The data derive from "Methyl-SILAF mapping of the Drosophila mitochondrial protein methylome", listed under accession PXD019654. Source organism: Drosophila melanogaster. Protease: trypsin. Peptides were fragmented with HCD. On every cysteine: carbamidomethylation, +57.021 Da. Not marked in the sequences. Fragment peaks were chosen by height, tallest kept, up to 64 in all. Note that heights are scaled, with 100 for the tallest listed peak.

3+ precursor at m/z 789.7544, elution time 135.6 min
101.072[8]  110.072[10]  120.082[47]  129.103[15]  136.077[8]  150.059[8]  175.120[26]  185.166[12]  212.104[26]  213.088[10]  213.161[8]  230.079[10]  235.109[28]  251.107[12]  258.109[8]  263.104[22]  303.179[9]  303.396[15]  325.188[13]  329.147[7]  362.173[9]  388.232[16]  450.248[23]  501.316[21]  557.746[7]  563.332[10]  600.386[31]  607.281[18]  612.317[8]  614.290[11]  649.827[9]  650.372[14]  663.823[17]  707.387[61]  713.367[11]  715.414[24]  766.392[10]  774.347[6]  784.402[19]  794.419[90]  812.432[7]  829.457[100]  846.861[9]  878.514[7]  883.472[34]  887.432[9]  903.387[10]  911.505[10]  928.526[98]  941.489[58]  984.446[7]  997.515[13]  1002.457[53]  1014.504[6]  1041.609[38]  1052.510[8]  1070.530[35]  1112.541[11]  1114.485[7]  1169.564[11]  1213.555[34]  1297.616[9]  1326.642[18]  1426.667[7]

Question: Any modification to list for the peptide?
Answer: No, there is none to report.

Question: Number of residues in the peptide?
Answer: The peptide is 21 residues long.

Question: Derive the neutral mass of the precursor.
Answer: Neutral mass: 2366.241 Da; formula: (m/z − 1.00728) × 3.

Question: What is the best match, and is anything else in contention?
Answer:
- VSFTDHSIDPNLLVNDVINVR 0.99

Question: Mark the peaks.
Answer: 110.072 imm. H, 120.082 imm. F, 175.120 y1, 185.166 int LV-28, 212.104 int PN, 213.088 int DP, 213.161 int LV, 230.079 int ND, 235.109 int SF, 325.188 int PNL, 329.147 int VND, 388.232 y3, 501.316 y4, 600.386 y5, 607.281 b11^2, 663.823 b12^2, 715.414 y6, 774.347 b7, 812.432 y7-17, 829.457 y7, 887.432 b8, 911.505 y8-17, 928.526 y8, 984.446 b9-18, 1002.457 b9, 1041.609 y9, 1213.555 b11, 1326.642 b12
Apparently also in the isolation window: DFVLHTAVNDGQEFSGSIFQR (3+, m/z 789.72): 263.104 b2, 303.179 y2, 362.173 b3, 450.248 y3, 563.332 y4, 612.317 b5, 707.387 y6, 713.367 b6, 784.402 b7, 794.419 y7, 883.472 b8, 941.489 y8, 997.515 b9, 1070.530 y9, 1112.541 b10, 1169.564 b11, 1297.616 b12, 1426.667 b13